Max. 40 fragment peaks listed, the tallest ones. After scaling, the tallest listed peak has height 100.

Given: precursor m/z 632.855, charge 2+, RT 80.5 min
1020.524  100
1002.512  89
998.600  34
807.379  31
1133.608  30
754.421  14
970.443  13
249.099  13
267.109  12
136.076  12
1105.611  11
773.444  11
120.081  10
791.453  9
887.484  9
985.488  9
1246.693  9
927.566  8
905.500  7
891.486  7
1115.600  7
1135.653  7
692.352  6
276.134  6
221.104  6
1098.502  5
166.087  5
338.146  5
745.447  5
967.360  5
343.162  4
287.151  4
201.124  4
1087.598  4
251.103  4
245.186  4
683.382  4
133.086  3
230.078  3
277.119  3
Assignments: internal ND = 230.078, y2 = 245.186, b2-H2O = 249.099, b2 = 267.109, b3 = 338.146, internal IND = 343.162, b7-H2O = 773.444, b7 = 791.453, b8-H2O = 887.484, b8 = 905.500, y8 = 927.566, y9 = 998.600, b9-H2O = 1002.512, b9 = 1020.524, a10 = 1105.611, b10-H2O = 1115.600, b10 = 1133.608, y10 = 1135.653
Likeliest peptide: EHAARIINDLL, probability 99%
Monoisotopic mass: 1263.6935 Da
Share of listed intensity explained: 68%
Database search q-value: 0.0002
Observed mass: 1263.695 Da
Residues the ladder does not order: A4-I7
Apparently also in the isolation window: FRYPQDYQF (2+), giving y1 = 166.087, b5 = 692.352, b6 = 807.379, b7 = 970.443, b8 = 1098.502

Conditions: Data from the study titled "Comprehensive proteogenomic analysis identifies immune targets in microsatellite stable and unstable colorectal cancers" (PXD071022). Species of origin: Homo sapiens. Recorded for this sample: material: primary tumor tissue (colon); clinical group: colorectal adenocarcinoma; extract: HLA class I peptides (W6/32 immunoprecipitation). No enzymatic digestion preceded the measurement of these peptides. MS used: Orbitrap Ascend.